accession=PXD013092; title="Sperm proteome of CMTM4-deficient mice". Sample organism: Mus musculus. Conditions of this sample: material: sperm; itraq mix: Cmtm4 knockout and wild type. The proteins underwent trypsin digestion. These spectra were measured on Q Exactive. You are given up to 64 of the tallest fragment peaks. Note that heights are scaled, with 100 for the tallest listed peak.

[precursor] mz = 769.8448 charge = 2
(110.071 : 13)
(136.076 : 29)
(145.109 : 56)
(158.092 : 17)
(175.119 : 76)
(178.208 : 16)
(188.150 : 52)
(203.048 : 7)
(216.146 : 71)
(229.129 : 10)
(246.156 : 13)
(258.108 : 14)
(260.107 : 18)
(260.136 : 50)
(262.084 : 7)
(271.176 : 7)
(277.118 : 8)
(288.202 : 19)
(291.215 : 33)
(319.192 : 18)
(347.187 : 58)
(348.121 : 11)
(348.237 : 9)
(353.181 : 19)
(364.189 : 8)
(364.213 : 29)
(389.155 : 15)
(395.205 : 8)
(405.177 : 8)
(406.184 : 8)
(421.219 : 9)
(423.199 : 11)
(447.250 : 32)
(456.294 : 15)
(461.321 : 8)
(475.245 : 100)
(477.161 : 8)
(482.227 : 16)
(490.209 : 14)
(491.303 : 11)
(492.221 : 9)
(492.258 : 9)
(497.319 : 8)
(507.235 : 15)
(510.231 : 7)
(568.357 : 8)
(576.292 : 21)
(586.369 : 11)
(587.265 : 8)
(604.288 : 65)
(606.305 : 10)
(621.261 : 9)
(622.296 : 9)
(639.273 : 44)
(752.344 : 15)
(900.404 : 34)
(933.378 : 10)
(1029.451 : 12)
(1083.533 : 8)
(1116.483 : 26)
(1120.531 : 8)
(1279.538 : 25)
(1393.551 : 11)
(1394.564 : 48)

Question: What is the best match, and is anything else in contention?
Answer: [+144.1021]-DYSEMYVTC[+57.0215]AR
Confidence: 0.90

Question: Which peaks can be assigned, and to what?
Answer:
m/z 175.119: y(1)
m/z 145.109: cleaved tag
m/z 260.136: b(1)
m/z 639.273: b(4)
m/z 900.404: y(7)
m/z 136.076: immonium Y
m/z 1116.483: y(9)
m/z 1279.538: y(10)
m/z 158.092: y(1)-NH3
m/z 507.235: y(4)
m/z 752.344: y(6)-NH3
m/z 389.155: y(3)-NH3
m/z 490.209: y(4)-NH3
m/z 246.156: y(2)
m/z 1029.451: y(8)
m/z 348.121: int(SEM)
m/z 423.199: b(2)
m/z 229.129: y(2)-NH3
m/z 606.305: y(5)
m/z 933.378: b(6)
m/z 492.221: b(3)-H2O
m/z 621.261: b(4)-H2O
m/z 406.184: y(3)
m/z 395.205: a(2)
m/z 364.189: int(YVT)
m/z 510.231: b(3)

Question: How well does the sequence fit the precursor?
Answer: From the calculated m/z, 769.8404, an error of +5.7 ppm follows.

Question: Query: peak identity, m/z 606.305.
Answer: The ion observed at m/z 606.305 is y(5). It represents the last 5 residues (VTCAR), charge 1+.